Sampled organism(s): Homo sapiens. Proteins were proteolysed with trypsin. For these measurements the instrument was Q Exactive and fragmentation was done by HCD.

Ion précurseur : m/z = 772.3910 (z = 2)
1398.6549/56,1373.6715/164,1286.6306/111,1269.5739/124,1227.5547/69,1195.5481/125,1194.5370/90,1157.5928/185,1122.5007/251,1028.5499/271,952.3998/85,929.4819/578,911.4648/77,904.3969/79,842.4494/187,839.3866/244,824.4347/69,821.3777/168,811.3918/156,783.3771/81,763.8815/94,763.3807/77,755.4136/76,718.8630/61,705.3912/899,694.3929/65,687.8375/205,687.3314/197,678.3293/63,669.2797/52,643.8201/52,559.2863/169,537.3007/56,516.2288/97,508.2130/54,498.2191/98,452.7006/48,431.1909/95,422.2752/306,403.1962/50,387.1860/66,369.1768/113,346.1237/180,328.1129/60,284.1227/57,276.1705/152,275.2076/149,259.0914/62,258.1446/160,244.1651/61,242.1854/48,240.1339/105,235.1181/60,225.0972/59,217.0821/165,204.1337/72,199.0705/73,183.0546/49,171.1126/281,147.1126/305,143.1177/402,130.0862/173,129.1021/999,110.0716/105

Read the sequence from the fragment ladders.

The neutral mass is 1542.767 Da for the 2+ precursor at m/z 772.3910.

y ladder as read from the C-terminus, with water plus a proton (19.018) as the base:
y1 147.1126: +128.0948 = K
y2 275.2076: +128.0950 = K
y3 422.2752: +147.0676 = F
y4 537.3007: +115.0255 = D
y6 705.3912: +168.0905 = a gap, perhaps A + P
y7 842.4494: +137.0582 = H
y8 929.4819: +87.0325 = S
y9 1028.5499: +99.0680 = V
y10 1157.5928: +129.0429 = E
y11 1286.6306: +129.0378 = E
y12 1373.6715: +87.0409 = S
Whole peptide (MH+) minus the last y ion: 170.10 = a gap, perhaps A + V, or G + L/I

Starting from a proton (1.007), the b series reads from the N-terminus:
b2 171.1126: +170.1053 = a gap, perhaps A + V, or G + L/I
b3 258.1446: +87.0320 = S
b4 387.1860: +129.0414 = E
b5 516.2288: +129.0428 = E
b? 839.3866: +323.1578 = a gap, perhaps H + W
b? 1122.5007: +283.1141 = a gap, perhaps P + W
b? 1269.5739: +147.0732 = F
Gap between the last b ion and the whole peptide (MH+, less water): 256.19 = maybe K + K

Together the steps give <gap 170.1053>SEEVSH<gap 168.0905>DFKK, with each open stretch written as its mass.

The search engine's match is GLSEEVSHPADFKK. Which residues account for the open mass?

Gap 170.1053 -> GL (170.106)
Gap 168.0905 -> PA (168.090)
The peptide's calculated mass is 1542.768 Da.

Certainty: very high, 99%
Fragment ions: 147.1126: y1; 275.2076: y2; 422.2752: y3; 537.3007: y4; 705.3912: y6; 842.4494: y7; 929.4819: y8; 1028.5499: y9; 1157.5928: y10; 1286.6306: y11; 643.8201: y11^2+; 1373.6715: y12; 687.3314: y12^2+; 171.1126: b2; 258.1446: b3; 387.1860: b4; 516.2288: b5; 839.3866: b8; 1122.5007: b11; 1269.5739: b12; 129.1021: y1-H2O; 130.0862: y1-NH3; 824.4347: y7-H2O; 911.4648: y8-H2O; 678.3293: y12-H2O^2+; 240.1339: b3-H2O; 369.1768: b4-H2O; 498.2191: b5-H2O; 821.3777: b8-H2O; 143.1177: a2; 811.3918: a8; 763.3807: prec-H2O^2+; 763.8815: prec-NH3^2+; 199.0705: SE-H2O internal; 217.0821: SE internal; 225.0972: SH internal; 235.1181: HP internal; 259.0914: EE internal; 276.1705: FK internal; 284.1227: PAD internal; 328.1129: SEE-H2O internal; 346.1237: SEE internal; 431.1909: PADF internal; 559.2863: PADFK internal; 110.0716: immonium H; 687.8375: y12^2+ M+1